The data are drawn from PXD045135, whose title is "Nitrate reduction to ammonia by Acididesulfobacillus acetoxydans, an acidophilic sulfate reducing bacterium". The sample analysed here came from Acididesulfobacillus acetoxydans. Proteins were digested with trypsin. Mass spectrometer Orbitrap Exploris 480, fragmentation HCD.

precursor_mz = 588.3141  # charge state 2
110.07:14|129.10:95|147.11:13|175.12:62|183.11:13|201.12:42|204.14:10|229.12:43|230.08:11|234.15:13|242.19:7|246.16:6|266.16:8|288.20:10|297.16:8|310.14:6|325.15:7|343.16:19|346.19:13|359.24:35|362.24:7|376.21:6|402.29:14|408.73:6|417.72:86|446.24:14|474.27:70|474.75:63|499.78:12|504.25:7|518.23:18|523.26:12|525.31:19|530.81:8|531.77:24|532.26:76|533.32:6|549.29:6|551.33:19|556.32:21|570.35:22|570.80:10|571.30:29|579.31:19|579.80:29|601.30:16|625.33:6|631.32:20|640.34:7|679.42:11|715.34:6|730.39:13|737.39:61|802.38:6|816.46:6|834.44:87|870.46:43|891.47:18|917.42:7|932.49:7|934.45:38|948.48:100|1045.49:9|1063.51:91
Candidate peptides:
1. LKGM(+15.99)VLGDNGR (confident)
Modifications: oxidation on M4
Calculated monoisotopic mass: 1174.6128 Da
Backbone bonds with an ion: 7 of 10
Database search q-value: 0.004
Taxon: Acididesulfobacillus acetoxydans
Residues whose order the peaks leave open: G3-M4, G7-D8, N9-G10
Peaks accounted for: 175.12 is y1 | 346.19 is y3 | 518.23 is y5 | 631.32 is y6 | 730.39 is y7 | 934.45 is y9 | 531.77 is y10++ | 242.19 is b2 | 917.42 is y9-NH3 | 499.78 is y10-CH4SO++ | 556.32 is p-CH4SO++ | 579.31 is p-H2O++ | 579.80 is p-NH3++